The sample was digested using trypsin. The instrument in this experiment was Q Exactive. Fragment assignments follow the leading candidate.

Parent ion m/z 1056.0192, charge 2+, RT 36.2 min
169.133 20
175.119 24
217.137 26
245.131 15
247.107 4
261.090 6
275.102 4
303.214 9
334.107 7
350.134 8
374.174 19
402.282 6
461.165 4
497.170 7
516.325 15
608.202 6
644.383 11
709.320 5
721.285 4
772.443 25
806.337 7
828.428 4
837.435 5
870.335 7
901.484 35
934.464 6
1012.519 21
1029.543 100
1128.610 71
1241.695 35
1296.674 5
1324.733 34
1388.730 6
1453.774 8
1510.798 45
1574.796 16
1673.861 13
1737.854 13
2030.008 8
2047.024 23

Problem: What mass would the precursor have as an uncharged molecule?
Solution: 2110.024 Da, which is the difference m/z − 1.00728 multiplied by 2.

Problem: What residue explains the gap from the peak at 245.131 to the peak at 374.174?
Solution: A residue mass of 129.043, that of glutamate (E), matches the observed gap of 129.043.

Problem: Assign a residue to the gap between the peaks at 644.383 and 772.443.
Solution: The two peaks differ by 128.060; this matches glutamine (Q), residue mass 128.059.

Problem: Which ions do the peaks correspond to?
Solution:
m/z 175.119: y(1)
m/z 303.214: y(2)
m/z 402.282: y(3)
m/z 516.325: y(4)
m/z 644.383: y(5)
m/z 772.443: y(6)
m/z 901.484: y(7)
m/z 1029.543: y(8)
m/z 1128.610: y(9)
m/z 1241.695: y(10)
m/z 1388.730: y(11)
m/z 1574.796: y(13)
m/z 1737.854: y(14)
m/z 245.131: b(2)
m/z 374.174: b(3)
m/z 870.335: b(7)
m/z 1012.519: y(8)-NH3
m/z 1324.733: y(11)-CH4SO
m/z 1453.774: y(12)-CH4SO
m/z 1510.798: y(13)-CH4SO
m/z 1673.861: y(14)-CH4SO
m/z 806.337: b(7)-CH4SO
m/z 217.137: a(2)
m/z 261.090: internal-ME
m/z 334.107: internal-GEM[Oxidation]
m/z 350.134: internal-EYG
m/z 497.170: internal-YGEM[Oxidation]

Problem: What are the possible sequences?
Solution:
#1 LMEYGEM[Oxidation]LVQEQQNVKR (confidence 99%)